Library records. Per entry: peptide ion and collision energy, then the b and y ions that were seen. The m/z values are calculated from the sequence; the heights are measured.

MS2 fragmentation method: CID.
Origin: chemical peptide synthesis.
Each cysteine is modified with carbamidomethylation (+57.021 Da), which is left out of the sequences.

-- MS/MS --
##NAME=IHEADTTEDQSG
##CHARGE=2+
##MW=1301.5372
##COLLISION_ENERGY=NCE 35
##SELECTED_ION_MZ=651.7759
mz	Abund	assignment
251.150	6	b2
291.130	6	y3
380.193	5	b3
406.157	13	y4
449.201	2	b8^2
451.230	6	b4
506.715	25	b9^2
535.199	10	y5
566.257	26	b5
570.744	70	b10^2
595.234	5	y11^2
614.260	100	b11^2
636.247	16	y6
667.305	18	b6
737.295	13	y7
768.352	17	b7
852.322	3	y8
897.395	59	b8
923.359	3	y9
1012.422	23	b9
1052.401	2	y10
1140.480	35	b10

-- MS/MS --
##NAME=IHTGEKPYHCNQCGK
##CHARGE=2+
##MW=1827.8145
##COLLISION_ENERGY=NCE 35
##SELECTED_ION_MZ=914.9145
mz	Abund	assignment
352.198	8	b3
364.165	7	y3
409.219	2	b4
492.223	4	y4
538.262	20	b5
606.266	6	y5
666.357	21	b6
733.336	2	b12^2
739.319	2	y12^2
763.410	4	b7
766.297	20	y6
789.843	58	y13^2
813.351	14	b13^2
841.862	13	b14^2
858.372	2	y14^2
903.356	21	y7
926.473	5	b8
1063.532	15	b9
1066.419	4	y8
1163.472	100	y9
1223.563	11	b10
1291.567	22	y10
1337.606	6	b11
1420.610	2	y11
1465.664	13	b12
1477.631	14	y12
1578.679	11	y13
1625.695	2	b13

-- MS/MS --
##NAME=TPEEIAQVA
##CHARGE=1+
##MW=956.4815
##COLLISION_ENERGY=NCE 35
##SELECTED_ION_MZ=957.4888
mz	Abund	assignment
457.193	3	b4
501.303	1	y5
570.277	9	b5
641.314	8	b6
769.373	27	b7
868.441	100	b8

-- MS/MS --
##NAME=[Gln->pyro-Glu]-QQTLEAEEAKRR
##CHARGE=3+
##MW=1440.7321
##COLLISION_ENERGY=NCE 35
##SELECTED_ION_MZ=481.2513
mz	Abund	assignment
240.098	8	b2
265.680	3	y4^2
330.201	3	y5^2
341.146	15	b3
394.722	7	y6^2
430.241	44	y7^2
454.230	6	b4
494.762	100	y8^2
551.304	22	y9^2
583.272	2	b5
601.828	37	y10^2

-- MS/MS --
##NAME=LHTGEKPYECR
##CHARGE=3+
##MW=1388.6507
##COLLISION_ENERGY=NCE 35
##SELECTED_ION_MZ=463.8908
mz	Abund	assignment
251.150	40	b2
335.150	7	y2
352.198	5	b3
362.658	24	y5^2
426.705	43	y6^2
519.737	20	y8^2
528.261	2	b9^2
538.262	3	b5
570.261	100	y9^2
627.255	3	y4
638.791	4	y10^2
666.357	3	b6
724.308	11	y5

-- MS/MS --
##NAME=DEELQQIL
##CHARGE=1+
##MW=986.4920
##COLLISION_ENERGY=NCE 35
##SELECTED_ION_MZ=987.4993
mz	Abund	assignment
374.119	2	b3
487.203	4	b4
501.303	2	y4
614.387	2	y5
615.262	6	b5
743.430	20	y6
856.405	100	b7
872.472	2	y7

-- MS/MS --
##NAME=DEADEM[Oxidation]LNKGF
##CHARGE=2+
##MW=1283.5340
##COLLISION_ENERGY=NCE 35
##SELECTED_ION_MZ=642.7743
mz	Abund	assignment
223.108	28	y2
245.077	22	b2
316.114	12	b3
351.203	23	y3
363.186	2	y6^2
427.707	3	y7^2
431.141	17	b4
465.246	25	y4
485.221	5	y8^2
520.740	23	y9^2
531.724	18	b9^2
560.183	100	b5
578.330	25	y5
585.261	5	y10^2
707.219	13	b6
725.365	15	y6
820.303	20	b7
854.408	13	y7
934.346	25	b8
969.435	20	y8
1040.472	20	y9
1062.441	57	b9
1119.462	30	b10